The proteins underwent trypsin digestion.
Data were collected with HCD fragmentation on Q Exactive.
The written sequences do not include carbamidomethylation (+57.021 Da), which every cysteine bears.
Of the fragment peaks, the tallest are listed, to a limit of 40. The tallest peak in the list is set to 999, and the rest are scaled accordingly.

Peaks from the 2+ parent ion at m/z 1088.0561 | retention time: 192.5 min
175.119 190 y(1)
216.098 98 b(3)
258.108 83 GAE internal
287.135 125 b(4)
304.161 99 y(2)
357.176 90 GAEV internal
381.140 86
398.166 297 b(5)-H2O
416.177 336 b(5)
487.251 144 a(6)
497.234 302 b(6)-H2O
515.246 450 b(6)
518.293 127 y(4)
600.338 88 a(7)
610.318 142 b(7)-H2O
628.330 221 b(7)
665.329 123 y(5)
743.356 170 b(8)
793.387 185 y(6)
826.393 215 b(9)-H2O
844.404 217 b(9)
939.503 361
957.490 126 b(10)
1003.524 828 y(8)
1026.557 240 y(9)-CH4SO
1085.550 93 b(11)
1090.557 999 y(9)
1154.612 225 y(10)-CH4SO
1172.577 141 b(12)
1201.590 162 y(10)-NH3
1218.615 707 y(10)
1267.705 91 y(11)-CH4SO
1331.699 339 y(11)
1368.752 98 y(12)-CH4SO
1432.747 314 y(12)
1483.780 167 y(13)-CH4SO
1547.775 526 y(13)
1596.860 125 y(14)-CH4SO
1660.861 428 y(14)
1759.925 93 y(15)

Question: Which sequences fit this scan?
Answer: SAGAEVLDTLQSPIQM(+15.99)TLER, very high

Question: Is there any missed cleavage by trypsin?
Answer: None present.